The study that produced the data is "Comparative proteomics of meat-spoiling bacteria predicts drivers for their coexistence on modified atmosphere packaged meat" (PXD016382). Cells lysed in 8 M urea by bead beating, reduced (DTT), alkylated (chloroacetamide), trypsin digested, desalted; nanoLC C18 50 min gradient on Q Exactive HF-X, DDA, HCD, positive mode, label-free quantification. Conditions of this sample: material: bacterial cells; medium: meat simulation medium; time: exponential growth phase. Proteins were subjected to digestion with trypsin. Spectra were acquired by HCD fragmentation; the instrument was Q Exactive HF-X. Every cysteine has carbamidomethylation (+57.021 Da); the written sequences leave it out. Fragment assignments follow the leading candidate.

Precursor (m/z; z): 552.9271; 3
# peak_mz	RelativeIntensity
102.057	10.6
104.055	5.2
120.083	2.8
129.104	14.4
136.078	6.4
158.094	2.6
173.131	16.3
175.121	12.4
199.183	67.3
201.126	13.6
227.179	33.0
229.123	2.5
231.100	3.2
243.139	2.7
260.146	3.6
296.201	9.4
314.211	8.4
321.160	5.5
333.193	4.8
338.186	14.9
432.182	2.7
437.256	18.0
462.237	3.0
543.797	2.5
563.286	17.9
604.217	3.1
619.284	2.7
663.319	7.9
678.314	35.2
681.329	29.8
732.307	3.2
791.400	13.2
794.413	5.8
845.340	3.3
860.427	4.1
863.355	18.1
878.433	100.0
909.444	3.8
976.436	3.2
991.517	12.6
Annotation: 175.121 y1 +R, 338.186 y2 +Y, 437.256 y3 +V, 681.329 y5 +ED, 794.413 y6 +L, 909.444 y7 +D, 260.146 b2 +MK, 619.284 b5 +TEE, 863.355 b7 +ED, 432.182 b7^2+, 976.436 b8 +L, 158.094 y1-NH3, 321.160 y2-NH3, 663.319 y5-H2O, 845.340 b7-H2O, 102.057 imm(E), 104.055 imm(M), 136.078 imm(Y)
Ranking:
  MKTEEEDLEDVYR | 0.99
PTMs: none | Elemental formula: C69H109N17O28S | Calculated mass: 1655.7349 Da | Cleavages seen: 8 of 12 | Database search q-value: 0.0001 | Measured neutral mass: 1655.759 Da | Order taken from the database: M1-K2, T3-E5, E9-D10
Another precursor seems to contribute: ILSIDTETGR [z=2] - 227.179 b2, 314.211 b3, 333.193 y3, 462.237 y4, 563.286 y5, 678.314 y6, 791.400 y7, 878.433 y8, 991.517 y9